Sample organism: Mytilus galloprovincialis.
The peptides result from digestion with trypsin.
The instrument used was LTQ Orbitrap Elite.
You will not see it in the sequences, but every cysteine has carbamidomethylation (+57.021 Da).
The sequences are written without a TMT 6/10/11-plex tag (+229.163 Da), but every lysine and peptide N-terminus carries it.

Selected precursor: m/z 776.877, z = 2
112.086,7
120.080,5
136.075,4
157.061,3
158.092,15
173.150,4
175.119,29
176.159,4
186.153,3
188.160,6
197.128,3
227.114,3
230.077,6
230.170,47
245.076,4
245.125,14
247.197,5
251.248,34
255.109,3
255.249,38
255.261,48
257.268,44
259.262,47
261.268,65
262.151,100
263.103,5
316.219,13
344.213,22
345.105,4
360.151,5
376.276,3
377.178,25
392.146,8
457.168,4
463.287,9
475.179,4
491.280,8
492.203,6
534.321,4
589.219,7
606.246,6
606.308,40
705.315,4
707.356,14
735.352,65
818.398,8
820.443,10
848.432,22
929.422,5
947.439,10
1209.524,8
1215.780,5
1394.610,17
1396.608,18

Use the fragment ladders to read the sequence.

The precursor m/z of 776.877 at charge 2+ translates to a neutral mass of 1551.739 Da.

The y ladder begins at 19.018 (water plus a proton) and is read from the C-terminus:
y1 175.119: +156.101 = R
y2 262.151: +87.032 = S
y3 377.178: +115.027 = D
y4 492.203: +115.025 = D
y5 606.246: +114.043 = N
y6 705.315: +99.069 = V
y7 818.398: +113.083 = L/I
y8 947.439: +129.041 = E
y10 1209.524: +262.085 = a gap, perhaps D + F, or M + M
Interval from the last y ion to the full peptide (MH+): 343.22 = N with the terminal +229.16

b-ion series, N-terminus onward, starting at 1.007 (a proton):
b1 344.213: +343.206 = N with the terminal +229.16
b2 491.280: +147.067 = F
b3 606.308: +115.028 = D
b4 735.352: +129.044 = E
b5 848.432: +113.080 = L/I

The peptide matched here is NFDEIVNDDSR; its mass is calculated as 1551.737 Da. Telling L from I takes more than these masses.

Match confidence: very high, 99%
Fragment ions:
| m/z | ion |
|---|---|
| 175.119 | y1 |
| 262.151 | y2 |
| 377.178 | y3 |
| 492.203 | y4 |
| 606.246 | y5 |
| 705.315 | y6 |
| 818.398 | y7 |
| 947.439 | y8 |
| 1209.524 | y10 |
| 344.213 | b1 |
| 491.280 | b2 |
| 606.308 | b3 |
| 735.352 | b4 |
| 848.432 | b5 |
| 158.092 | y1-NH3 |
| 245.125 | y2-NH3 |
| 360.151 | y3-NH3 |
| 475.179 | y4-NH3 |
| 589.219 | y5-NH3 |
| 929.422 | y8-H2O |
| 316.219 | a1 |
| 463.287 | a2 |
| 707.356 | a4 |
| 820.443 | a5 |
| 230.077 | ND internal |
| 245.076 | DE internal |
| 263.103 | FD internal |
| 345.105 | NDD internal |
| 392.146 | FDE internal |
| 112.086 | imm(R-NH3) |
| 120.080 | imm(F) |
| 230.170 | intact tag |